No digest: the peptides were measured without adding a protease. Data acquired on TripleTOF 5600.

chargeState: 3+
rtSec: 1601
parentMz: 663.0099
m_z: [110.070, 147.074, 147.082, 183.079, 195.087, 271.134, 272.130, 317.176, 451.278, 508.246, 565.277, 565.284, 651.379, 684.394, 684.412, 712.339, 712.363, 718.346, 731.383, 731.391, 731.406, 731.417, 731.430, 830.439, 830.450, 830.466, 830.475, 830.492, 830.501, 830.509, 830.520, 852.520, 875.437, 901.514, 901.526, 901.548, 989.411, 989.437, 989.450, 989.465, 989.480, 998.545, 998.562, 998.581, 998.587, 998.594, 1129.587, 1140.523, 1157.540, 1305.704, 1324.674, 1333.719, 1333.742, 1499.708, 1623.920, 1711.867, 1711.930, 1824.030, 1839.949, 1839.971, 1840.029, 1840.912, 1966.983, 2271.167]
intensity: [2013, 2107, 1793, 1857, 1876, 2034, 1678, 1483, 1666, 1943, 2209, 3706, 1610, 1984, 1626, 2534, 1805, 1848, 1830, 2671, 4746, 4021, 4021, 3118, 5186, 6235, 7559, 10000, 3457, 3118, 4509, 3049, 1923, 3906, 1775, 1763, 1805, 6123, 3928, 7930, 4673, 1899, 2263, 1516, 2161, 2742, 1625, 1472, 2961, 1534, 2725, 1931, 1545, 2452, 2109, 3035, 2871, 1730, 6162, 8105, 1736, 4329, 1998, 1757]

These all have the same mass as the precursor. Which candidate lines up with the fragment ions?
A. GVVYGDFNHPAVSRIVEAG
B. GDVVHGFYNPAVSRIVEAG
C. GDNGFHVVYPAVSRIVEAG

Best fit: B
Matching b and y ions: 10 for A, 14 for B and 10 for C.

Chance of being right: 99%
Peak labels:
m/z 147.074: y2
m/z 731.406: y7
m/z 830.475: y8
m/z 901.514: y9
m/z 998.562: y10
m/z 272.130: b3
m/z 508.246: b5
m/z 565.277: b6
m/z 712.339: b7
m/z 989.450: b9
m/z 1157.540: b11
m/z 1499.708: b14
m/z 1711.867: b16
m/z 1840.912: b17
m/z 731.383: y14-H2O(2+)
m/z 1140.523: b11-NH3
m/z 110.070: imm(H)